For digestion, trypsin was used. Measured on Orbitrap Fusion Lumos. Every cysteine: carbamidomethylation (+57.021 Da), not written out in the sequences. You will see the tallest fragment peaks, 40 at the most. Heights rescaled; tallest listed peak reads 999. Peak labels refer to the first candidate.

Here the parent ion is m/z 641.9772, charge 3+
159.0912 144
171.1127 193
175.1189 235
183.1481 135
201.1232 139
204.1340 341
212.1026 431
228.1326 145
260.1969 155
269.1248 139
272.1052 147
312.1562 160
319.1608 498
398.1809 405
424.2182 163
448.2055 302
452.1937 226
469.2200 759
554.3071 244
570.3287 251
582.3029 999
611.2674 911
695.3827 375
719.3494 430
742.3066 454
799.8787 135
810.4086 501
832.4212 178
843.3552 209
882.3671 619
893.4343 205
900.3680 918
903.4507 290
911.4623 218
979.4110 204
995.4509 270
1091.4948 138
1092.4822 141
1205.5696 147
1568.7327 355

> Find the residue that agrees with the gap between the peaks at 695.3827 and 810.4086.
They sit 115.0259 apart, and that matches aspartate (D) (residue mass 115.0269).

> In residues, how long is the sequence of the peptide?
The peptide has 17 residues.

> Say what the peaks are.
y_2 +GK	204.1340
y_3 +D	319.1608
y_4 +E	448.2055
y_5 +Y	611.2674
y_6 +M	742.3066
y_7 +T	843.3552
y_8 +G	900.3680
b_2 +PN	212.1026
b_3 +W	398.1809
b_4 +A	469.2200
b_5 +L	582.3029
b_6 +I	695.3827
b_7 +D	810.4086
b_8 +T	911.4623
y_8-18	882.3671
y_9-18	995.4509
y_13-18(2+)	719.3494
b_4-17	452.1937
a_5	554.3071
int. LG	171.1127
immonium W	159.0912

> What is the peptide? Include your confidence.
PNWALIDTLGTMYEDGK
How sure: 99%